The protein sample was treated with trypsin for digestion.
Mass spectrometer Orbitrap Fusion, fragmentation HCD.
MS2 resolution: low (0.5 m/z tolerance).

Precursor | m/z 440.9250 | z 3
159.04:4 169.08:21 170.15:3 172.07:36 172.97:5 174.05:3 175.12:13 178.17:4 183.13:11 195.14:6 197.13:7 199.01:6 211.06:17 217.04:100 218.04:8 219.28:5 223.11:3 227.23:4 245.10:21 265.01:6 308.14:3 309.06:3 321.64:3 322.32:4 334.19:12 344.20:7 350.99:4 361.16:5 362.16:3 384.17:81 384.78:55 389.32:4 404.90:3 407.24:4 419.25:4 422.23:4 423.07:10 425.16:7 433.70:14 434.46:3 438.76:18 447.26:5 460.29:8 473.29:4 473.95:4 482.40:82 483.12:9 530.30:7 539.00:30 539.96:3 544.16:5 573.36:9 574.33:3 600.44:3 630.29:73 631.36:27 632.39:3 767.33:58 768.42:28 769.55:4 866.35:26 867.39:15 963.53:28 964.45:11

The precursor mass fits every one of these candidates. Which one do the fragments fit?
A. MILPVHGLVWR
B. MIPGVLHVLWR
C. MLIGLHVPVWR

A

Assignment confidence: 99%
Labelled peaks: {"175.12": "y1", "361.16": "y2", "460.29": "y3", "573.36": "y4", "630.29": "y5", "767.33": "y6", "384.17": "y6++", "866.35": "y7", "433.70": "y7++", "963.53": "y8", "482.40": "y8++", "539.00": "y9++", "245.10": "b2", "217.04": "a2", "159.04": "imm. W", "574.33": "y4 M+1", "631.36": "y5 M+1", "768.42": "y6 M+1", "867.39": "y7 M+1", "964.45": "y8 M+1"}